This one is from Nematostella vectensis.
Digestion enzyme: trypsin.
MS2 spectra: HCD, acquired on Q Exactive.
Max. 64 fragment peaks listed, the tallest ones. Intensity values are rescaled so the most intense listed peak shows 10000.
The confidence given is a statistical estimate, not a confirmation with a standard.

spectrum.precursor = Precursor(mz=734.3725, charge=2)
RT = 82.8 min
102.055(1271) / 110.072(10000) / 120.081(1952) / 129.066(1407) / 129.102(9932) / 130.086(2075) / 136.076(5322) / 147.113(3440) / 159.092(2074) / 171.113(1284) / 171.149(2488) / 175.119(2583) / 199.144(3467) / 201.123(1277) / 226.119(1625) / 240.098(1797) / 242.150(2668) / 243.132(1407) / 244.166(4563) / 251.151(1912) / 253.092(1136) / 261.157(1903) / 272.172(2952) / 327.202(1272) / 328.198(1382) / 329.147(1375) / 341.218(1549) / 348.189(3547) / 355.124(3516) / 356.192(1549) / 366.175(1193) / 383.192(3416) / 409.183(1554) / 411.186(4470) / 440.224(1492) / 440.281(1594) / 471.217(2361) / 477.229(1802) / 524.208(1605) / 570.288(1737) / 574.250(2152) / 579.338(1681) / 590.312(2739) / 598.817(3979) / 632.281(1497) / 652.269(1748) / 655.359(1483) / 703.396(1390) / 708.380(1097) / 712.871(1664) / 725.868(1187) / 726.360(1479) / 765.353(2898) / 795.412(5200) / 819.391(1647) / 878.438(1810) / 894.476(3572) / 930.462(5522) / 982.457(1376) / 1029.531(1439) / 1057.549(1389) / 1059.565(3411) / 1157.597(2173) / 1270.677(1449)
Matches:
1. (+43.01)-DLHDQLLLESNK - 0.55
Measured neutral mass: 1466.730 Da
Assignments: immonium E 102.06, immonium H 110.07, y1-H2O 129.10, y1-NH3 130.09, y1 147.11, y2 261.16, y3 348.19, int(LHD) 366.18, b3 409.18, y4 477.23, b4 524.21, y5 590.31, y10(2+) 598.82, b5 652.27, y11(2+) 655.36, y6 703.40, precursor-NH3(2+) 725.87, b6 765.35, b7 878.44, y9 1059.57